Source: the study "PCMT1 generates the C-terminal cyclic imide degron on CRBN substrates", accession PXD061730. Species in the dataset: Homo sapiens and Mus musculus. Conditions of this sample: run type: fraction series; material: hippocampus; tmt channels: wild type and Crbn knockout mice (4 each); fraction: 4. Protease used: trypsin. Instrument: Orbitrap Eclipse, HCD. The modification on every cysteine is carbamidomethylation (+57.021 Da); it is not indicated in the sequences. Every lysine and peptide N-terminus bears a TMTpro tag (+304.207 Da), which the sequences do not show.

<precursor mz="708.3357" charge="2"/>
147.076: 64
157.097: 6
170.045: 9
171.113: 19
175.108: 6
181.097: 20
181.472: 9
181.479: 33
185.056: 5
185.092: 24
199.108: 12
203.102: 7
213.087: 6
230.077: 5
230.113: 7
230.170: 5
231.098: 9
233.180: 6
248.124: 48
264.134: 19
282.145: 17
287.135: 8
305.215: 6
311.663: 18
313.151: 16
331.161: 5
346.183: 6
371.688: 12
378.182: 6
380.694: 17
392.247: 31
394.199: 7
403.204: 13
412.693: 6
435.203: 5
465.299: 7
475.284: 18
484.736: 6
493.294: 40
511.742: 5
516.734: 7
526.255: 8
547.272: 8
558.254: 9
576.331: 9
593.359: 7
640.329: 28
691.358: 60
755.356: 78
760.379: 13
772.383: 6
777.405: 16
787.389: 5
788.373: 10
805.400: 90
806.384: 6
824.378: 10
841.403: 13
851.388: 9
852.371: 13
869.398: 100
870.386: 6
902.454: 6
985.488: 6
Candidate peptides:
- STM[Oxidation]DNPTTTQ (prob. 0.99)
Modified residues: oxidation on M3
Elemental formula: C50[13C]7H95N13[15N]2O24S
Bond coverage: 7 of 9
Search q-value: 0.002
Precursor neutral mass: 1414.657 Da
Order not shown by the fragments: P6-T8
What each peak is:
147.076: 64 (y1)
157.097: 6 (?)
170.045: 9 (?)
171.113: 19 (PT-CO internal)
175.108: 6 (TT-CO internal)
181.097: 20 (PT-H2O internal)
181.472: 9 (?)
181.479: 33 (?)
185.056: 5 (?)
185.092: 24 (TT-H2O internal)
199.108: 12 (PT internal)
203.102: 7 (TT internal)
213.087: 6 (?)
230.077: 5 (DN internal)
230.113: 7 (y2-H2O)
230.170: 5 (?)
231.098: 9 (y2-NH3)
233.180: 6 (?)
248.124: 48 (y2)
264.134: 19 (?)
282.145: 17 (?)
287.135: 8 (?)
305.215: 6 (tag ion)
311.663: 18 (?)
313.151: 16 (NPT internal)
331.161: 5 (y3-H2O)
346.183: 6 (?)
371.688: 12 (?)
378.182: 6 (?)
380.694: 17 (?)
392.247: 31 (b1)
394.199: 7 (?)
403.204: 13 (?)
412.693: 6 (?)
435.203: 5 (?)
465.299: 7 (a2)
475.284: 18 (b2-H2O)
484.736: 6 (?)
493.294: 40 (b2)
511.742: 5 (?)
516.734: 7 (?)
526.255: 8 (?)
547.272: 8 (y5)
558.254: 9 (?)
576.331: 9 (b3-CH4SO)
593.359: 7 (?)
640.329: 28 (b3)
691.358: 60 (b4-CH4SO)
755.356: 78 (b4)
760.379: 13 (?)
772.383: 6 (?)
777.405: 16 (?)
787.389: 5 (?)
788.373: 10 (?)
805.400: 90 (b5-CH4SO)
806.384: 6 (?)
824.378: 10 (?)
841.403: 13 (a5)
851.388: 9 (b5-H2O)
852.371: 13 (b5-NH3)
869.398: 100 (b5)
870.386: 6 (?)
902.454: 6 (b6-CH4SO)
985.488: 6 (?)